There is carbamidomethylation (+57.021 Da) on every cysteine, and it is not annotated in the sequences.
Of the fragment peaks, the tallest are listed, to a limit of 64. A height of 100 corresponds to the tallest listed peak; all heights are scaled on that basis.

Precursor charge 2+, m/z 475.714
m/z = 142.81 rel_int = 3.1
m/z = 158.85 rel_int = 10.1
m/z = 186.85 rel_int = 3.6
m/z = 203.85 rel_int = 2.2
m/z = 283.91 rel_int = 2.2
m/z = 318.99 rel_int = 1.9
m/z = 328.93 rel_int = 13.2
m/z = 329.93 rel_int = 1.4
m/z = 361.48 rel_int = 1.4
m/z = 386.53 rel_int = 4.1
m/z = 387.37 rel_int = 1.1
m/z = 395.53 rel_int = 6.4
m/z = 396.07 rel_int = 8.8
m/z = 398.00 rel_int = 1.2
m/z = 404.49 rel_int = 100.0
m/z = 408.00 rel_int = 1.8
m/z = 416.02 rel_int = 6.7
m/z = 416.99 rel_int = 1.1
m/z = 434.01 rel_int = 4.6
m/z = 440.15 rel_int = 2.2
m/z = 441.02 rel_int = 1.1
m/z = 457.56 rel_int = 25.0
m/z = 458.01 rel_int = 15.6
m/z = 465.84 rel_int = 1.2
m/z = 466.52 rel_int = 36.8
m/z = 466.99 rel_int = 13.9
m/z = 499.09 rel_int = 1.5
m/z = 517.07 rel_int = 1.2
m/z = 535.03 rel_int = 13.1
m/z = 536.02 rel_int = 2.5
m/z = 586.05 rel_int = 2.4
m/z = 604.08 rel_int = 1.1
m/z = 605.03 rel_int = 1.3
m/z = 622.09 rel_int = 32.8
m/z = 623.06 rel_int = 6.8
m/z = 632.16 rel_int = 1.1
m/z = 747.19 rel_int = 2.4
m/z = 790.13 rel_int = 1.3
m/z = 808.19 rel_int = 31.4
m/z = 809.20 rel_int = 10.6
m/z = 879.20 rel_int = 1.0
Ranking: {"AAWSTDDGK": "confident, 99%"}
Elemental formula: C40H59N11O16 | Intensity explained: 75% | Cleavages seen: 7 of 8 | Precursor neutral mass: 949.413 Da
Peak annotations:
  404.49 y7(2+)
  466.52 parent-H2O(2+)
  622.09 y6
  808.19 y7
  328.93 b3
  535.03 y5
  809.20 y7 13C
  158.85 imm(W)
  623.06 y6 13C
  395.53 y7-H2O(2+)
  434.01 y4
  186.85 y2-NH3
  142.81 b2
  536.02 y5 13C
  747.19 b7
  440.15 y8(2+)
  203.85 y2
  318.99 y3
  499.09 b5-H2O
  398.00 b4-H2O
  632.16 b6

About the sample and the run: The sample under study is from Rhizobium cf. leguminosarum. Recorded for this sample: material: whole cell lysate; treatment: sulfoquinovose. The enzyme used for digestion was trypsin. The instrument in this experiment was LTQ Orbitrap Elite; ions were fragmented by CID. Fragments were measured at unit resolution, so match them within 0.5 m/z.